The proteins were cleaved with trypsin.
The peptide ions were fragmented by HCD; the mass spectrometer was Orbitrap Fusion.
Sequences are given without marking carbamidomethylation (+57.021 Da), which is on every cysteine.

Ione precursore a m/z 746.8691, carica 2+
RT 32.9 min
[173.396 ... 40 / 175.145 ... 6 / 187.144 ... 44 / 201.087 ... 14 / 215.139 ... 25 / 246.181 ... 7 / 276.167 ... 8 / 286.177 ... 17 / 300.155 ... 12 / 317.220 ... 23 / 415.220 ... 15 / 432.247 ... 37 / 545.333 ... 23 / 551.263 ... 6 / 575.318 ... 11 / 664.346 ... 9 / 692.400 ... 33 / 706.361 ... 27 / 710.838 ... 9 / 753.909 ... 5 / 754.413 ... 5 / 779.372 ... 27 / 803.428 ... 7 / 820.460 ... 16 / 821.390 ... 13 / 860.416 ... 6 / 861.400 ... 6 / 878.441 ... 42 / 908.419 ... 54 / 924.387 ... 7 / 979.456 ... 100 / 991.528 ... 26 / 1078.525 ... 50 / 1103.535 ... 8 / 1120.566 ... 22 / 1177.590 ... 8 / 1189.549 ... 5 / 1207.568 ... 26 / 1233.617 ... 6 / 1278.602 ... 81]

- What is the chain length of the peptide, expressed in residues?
  14 amino acid residues.

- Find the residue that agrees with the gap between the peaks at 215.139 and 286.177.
  Taking the difference yields 71.038, in agreement with alanine (A), residue mass 71.037.

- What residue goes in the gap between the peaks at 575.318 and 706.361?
  Gap: 131.043 | Match: methionine (M) | Residue mass: 131.040

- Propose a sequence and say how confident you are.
  TIAQ(deam)VASDMGIETR
P(correct): 99%

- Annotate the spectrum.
  276.167: y_2+, 575.318: y_5+, 706.361: y_6+, 821.390: y_7+, 908.419: y_8+, 979.456: y_9+, 1078.525: y_10+, 1207.568: y_11+, 1278.602: y_12+, 215.139: b_2+, 286.177: b_3+, 415.220: b_4+, 1189.549: y_11-H2O+, 187.144: a_2+, 201.087: AQ(deam) internal, 300.155: AQ(deam)V internal

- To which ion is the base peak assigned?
  The peak at m/z 979.456 is the ion y_9+, which here means the last 9 residues (ASDMGIETR), charge 1+.

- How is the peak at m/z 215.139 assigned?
  mz=215.139; ion=b_2+; description=the first 2 residues (TI), charge 1+

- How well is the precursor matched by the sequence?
  Theory gives m/z 746.8692; the error is then -0.2 ppm.